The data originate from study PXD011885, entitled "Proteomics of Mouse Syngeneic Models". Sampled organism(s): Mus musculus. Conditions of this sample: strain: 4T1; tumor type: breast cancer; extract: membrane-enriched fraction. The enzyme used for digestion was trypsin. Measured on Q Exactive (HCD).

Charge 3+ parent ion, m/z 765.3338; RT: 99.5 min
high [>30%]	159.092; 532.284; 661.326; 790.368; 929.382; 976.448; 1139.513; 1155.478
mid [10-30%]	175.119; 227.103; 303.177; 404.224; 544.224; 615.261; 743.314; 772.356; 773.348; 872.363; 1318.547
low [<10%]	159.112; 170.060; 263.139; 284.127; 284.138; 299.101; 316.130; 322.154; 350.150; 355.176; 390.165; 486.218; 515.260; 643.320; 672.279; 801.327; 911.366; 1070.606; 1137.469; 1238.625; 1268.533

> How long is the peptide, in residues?
18 amino acid residues.

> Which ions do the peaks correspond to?
175.119 [y(1)] | 303.177 [y(2)] | 404.224 [y(3)] | 532.284 [y(4)] | 661.326 [y(5)] | 790.368 [y(6)] | 976.448 [y(7)] | 1139.513 [y(8)] | 355.176 [b(3)] | 486.218 [b(4)] | 615.261 [b(5)] | 743.314 [b(6)] | 872.363 [b(7)] | 929.382 [b(8)] | 1155.478 [b(10)] | 1318.547 [b(11)] | 515.260 [y(4)-NH3] | 643.320 [y(5)-H2O] | 772.356 [y(6)-H2O] | 773.348 [y(6)-NH3] | 911.366 [b(8)-H2O] | 1137.469 [b(10)-H2O] | 227.103 [int. PE] | 284.127 [int. EGP] | 284.138 [int. PW] | 316.130 [int. WE] | 322.154 [int. YW-CO] | 350.150 [int. YW] | 390.165 [int. PEY] | 544.224 [int. PWME] | 672.279 [int. PWMEQ] | 801.327 [int. PWMEQE] | 159.092 [imm. W]

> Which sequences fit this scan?
APWMEQEGPEYWEEQTQR
Certainty: 99%
Could also be: none found

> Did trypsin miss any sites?
None.

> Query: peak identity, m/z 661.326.
Identity of m/z 661.326: y(5) - the last 5 residues (EQTQR), charge 1+.